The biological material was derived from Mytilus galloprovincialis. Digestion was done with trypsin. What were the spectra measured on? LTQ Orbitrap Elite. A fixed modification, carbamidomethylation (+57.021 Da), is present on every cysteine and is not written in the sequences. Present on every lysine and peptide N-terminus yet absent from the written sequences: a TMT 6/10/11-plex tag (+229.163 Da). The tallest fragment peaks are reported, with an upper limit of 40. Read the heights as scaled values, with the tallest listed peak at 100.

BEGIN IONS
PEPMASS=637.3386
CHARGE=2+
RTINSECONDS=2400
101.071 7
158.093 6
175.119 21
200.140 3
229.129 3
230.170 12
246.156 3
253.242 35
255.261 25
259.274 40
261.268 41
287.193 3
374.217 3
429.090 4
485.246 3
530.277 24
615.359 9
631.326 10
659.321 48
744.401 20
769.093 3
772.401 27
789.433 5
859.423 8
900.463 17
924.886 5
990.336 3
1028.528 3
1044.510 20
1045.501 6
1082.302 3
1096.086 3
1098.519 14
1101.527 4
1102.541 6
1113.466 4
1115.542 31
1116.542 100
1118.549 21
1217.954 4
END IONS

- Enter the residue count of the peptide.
  The peptide is 9 residues long.

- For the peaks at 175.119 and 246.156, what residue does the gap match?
  A residue mass of 71.037, that of alanine (A), matches the observed gap of 71.037.

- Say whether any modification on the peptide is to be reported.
  No, none to report.

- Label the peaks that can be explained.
  175.119 [y1]; 246.156 [y2]; 374.217 [y3]; 615.359 [y5]; 744.401 [y6]; 859.423 [y7]; 287.193 [b1]; 530.277 [b3]; 659.321 [b4]; 772.401 [b5]; 900.463 [b6]; 1028.528 [b7]; 158.093 [y1-NH3]; 229.129 [y2-NH3]; 485.246 [y4-NH3]; 631.326 [a4]; 101.071 [immonium Q]; 230.170 [cleaved tag]

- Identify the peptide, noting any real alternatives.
  GQDEIQQAR
Match confidence: 99%

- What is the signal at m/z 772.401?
  You are looking at b5 at m/z 772.401, which corresponds to the first 5 residues (GQDEI), charge 1+.

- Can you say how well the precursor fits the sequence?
  Theory gives m/z 637.3385; the error is then +0.1 ppm.

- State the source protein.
  cysteine--tRNA ligase (MGAL_10B051928, A0A8B6F3Y2), residues 151 to 159; it is shared, with other genes numbering 1.